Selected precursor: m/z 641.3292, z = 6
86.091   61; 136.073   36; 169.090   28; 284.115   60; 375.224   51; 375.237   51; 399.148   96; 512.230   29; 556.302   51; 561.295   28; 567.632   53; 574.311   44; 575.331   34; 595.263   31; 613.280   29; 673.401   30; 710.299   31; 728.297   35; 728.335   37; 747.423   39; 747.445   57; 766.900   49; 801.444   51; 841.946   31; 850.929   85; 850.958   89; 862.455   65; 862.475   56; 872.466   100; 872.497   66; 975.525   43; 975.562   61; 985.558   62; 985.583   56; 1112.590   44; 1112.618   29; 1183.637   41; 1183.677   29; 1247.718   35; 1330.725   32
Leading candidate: KGSITSVQAIYVPADDLTDPAPATTFAHLDATTVLSR, probable
Mods: none | Chemical formula: C170H272N44O57 | Calculated mass: 3841.9738 Da | Mass error: -11.0 ppm | Explained intensity: 48% | Bonds covered: 15 of 36 | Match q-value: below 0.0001 | Species: Homo sapiens | Precursor neutral mass: 3841.932 Da | Order taken from the database: K1-S6, Y11-V12, P13-A21, P22-A23, A31-V34, L35-R37
Peaks accounted for: 850.958 -> y16^2 | 872.497 -> b9 | 862.455 -> y8 | 985.558 -> b10 | 975.562 -> y9 | 747.445 -> y7 | 567.632 -> y16^3 | 801.444 -> b8 | 556.302 -> b6-H2O | 375.237 -> y3 | 766.900 -> y14^2 | 574.311 -> b6 | 1183.637 -> y11 | 136.073 -> Imm-Y | 1247.718 -> b12 | 1330.725 -> y12 | 841.946 -> y16-H2O^2 | 673.401 -> b7 | 1112.618 -> y10

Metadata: The sample analysed here came from Homo sapiens. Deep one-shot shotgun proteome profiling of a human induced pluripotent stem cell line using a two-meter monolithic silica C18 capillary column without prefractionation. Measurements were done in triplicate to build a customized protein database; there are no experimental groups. Experimental condition: strain: induced pluripotent stem cell line 606A1, passage 46; material: cell lysate. The peptides come from proteins digested with trypsin. The peptides were measured on TripleTOF 5600.